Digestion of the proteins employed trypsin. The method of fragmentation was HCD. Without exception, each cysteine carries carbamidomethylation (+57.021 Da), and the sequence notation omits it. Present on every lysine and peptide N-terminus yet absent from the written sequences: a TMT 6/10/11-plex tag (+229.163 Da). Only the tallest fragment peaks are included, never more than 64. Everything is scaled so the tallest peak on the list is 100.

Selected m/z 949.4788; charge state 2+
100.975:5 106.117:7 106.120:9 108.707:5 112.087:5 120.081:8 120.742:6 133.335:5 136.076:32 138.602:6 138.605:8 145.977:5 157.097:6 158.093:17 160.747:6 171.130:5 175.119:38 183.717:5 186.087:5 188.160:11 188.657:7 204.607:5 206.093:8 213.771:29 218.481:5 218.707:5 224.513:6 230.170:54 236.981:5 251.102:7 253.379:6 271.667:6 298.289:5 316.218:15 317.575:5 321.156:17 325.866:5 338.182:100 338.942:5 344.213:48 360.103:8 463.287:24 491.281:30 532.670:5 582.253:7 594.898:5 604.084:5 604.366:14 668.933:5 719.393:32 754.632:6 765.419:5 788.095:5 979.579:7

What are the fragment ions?
175.119	y1 +R
338.182	y2 +Y
582.253	y4 +ED
344.213	b1 +N
491.281	b2 +F
604.366	b3 +I
719.393	b4 +D
158.093	y1-NH3
321.156	y2-NH3
316.218	a1
463.287	a2
157.097	internal VG
186.087	internal GAG
360.103	internal DED
112.087	immonium R-NH3
120.081	immonium F
136.076	immonium Y
230.170	tag ion

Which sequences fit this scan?
NFIDVGAGVVDEDYR (confidence 99%)

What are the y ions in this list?
y1, y2 and y4.

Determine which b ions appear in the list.
b1, b2, b3 and b4.

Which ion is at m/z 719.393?
Ion b4 is the peak at m/z 719.393: the first 4 residues (NFID), charge 1+.